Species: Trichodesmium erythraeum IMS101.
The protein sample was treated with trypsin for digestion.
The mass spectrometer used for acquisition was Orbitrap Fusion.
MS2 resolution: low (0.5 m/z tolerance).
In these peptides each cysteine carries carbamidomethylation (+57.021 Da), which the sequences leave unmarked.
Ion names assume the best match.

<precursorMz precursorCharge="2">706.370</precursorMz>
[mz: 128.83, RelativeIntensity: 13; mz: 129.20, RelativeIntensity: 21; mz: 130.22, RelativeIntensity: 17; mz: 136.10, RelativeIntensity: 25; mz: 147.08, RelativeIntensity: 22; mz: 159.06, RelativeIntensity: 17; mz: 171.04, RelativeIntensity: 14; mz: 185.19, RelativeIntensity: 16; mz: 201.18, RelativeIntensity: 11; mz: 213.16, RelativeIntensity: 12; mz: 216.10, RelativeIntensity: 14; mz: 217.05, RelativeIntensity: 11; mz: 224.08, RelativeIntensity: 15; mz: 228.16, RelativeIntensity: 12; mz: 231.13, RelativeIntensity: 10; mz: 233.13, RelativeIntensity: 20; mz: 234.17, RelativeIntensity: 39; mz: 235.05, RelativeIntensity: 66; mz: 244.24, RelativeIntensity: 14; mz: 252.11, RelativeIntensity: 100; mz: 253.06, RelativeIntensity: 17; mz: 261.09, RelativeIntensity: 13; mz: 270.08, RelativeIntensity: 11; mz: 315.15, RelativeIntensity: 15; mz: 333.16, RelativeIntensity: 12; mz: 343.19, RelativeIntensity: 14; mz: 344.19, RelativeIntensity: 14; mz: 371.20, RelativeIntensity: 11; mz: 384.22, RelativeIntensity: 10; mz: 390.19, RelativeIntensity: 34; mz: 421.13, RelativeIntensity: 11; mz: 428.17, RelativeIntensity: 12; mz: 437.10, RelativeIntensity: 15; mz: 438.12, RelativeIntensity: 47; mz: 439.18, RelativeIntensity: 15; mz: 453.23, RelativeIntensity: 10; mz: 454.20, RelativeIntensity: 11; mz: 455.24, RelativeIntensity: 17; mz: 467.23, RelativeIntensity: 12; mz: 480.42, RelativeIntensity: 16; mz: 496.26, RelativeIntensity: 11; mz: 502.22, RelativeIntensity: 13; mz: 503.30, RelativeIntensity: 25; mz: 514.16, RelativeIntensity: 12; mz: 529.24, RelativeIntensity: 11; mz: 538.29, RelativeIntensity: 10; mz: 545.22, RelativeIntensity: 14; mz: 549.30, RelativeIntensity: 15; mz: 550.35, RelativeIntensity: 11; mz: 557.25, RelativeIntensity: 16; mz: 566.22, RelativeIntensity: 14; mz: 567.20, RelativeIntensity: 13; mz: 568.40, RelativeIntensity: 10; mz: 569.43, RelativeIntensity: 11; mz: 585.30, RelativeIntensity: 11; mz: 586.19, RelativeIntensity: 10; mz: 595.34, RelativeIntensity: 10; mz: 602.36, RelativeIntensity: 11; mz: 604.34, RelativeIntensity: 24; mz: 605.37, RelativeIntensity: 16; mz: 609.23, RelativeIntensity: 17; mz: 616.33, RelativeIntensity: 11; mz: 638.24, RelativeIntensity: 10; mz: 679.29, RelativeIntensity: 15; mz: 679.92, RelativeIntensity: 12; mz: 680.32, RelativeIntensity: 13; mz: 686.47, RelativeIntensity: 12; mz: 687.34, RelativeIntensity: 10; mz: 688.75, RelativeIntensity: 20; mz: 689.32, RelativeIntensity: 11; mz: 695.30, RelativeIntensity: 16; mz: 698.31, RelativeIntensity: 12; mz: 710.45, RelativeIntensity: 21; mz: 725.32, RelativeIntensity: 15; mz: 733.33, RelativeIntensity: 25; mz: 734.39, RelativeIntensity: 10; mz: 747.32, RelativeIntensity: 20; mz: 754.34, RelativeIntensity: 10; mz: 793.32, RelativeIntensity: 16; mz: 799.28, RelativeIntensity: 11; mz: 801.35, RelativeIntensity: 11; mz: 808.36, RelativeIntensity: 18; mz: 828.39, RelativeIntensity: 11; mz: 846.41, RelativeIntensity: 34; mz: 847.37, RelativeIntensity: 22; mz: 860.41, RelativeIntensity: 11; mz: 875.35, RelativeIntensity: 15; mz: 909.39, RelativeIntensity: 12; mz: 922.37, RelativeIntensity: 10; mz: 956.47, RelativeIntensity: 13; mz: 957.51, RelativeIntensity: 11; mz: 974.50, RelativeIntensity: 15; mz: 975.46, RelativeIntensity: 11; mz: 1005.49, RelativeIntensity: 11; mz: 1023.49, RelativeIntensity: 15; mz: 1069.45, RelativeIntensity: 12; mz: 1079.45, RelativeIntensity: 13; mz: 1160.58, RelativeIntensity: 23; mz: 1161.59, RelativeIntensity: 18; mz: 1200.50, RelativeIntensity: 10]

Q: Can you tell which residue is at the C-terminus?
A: It is lysine (K).

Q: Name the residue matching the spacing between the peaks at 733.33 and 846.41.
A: A residue mass of 113.08, that of leucine or isoleucine (L/I), matches the observed gap of 113.08.

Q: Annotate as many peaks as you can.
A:
147.08 → y1
159.06 → W immonium
216.10 → y2-H2O
224.08 → a2
234.17 → y2
235.05 → b2-NH3
252.11 → b2
315.15 → y3-H2O
333.16 → y3
390.19 → y4
421.13 → b3-NH3
438.12 → b3
439.18 → b3 isotope
503.30 → y5
566.22 → b4
604.34 → y6
679.29 → b5
733.33 → y7
734.39 → y7 isotope
808.36 → b6
846.41 → y8
847.37 → y8 isotope
909.39 → b7
956.47 → y9-H2O
974.50 → y9
975.46 → y9 isotope
1005.49 → b8-NH3
1079.45 → b9
1160.58 → y10 or b10-H2O

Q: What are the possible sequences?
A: NHWQIETLGVSK [very high, 99%]